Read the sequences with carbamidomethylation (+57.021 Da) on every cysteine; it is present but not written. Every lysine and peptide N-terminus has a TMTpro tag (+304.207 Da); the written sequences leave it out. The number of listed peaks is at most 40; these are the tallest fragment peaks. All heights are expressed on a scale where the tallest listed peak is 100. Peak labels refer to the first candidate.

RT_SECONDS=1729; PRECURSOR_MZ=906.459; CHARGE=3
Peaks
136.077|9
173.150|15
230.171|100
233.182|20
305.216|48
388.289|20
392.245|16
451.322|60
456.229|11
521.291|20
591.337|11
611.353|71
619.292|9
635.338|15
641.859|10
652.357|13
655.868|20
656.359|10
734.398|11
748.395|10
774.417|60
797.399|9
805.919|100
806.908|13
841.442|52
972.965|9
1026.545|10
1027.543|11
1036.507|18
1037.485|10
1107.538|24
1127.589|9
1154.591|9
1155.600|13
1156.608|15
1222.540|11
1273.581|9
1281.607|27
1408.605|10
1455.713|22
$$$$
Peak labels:
ion	m/z
y1	451.322
y2	611.353
y3	774.417
y5	1036.507
y6	1107.538
b1	392.245
b2	521.291
b3	635.338
b5++	591.337
b6++	655.868
b8++	748.395
b9++	805.919
b10++	841.442
b9-NH3++	797.399
Y immonium	136.077
intact tag	305.216
Top candidate: SENKNEGQDAMMYCK
Estimated probability: 0.99
Could also be: none in contention
PTMs: only the fixed ones; Theoretical neutral mass: 2716.3440 Da; Explained intensity: 58%; Backbone bonds with an ion: 11 of 14; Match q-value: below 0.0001; Source protein: Neuroplastin (Nptn, P97300); Protein positions: 245-259; Observed mass: 2716.355 Da; Stretches of unproven order: K4-N5, G7-Q8

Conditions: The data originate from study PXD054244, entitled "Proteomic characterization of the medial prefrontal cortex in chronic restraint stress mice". This sample is of Mus musculus origin. The sample: material: medial prefrontal cortex. Proteins were subjected to digestion with trypsin. The measurements were made on Orbitrap Fusion Lumos.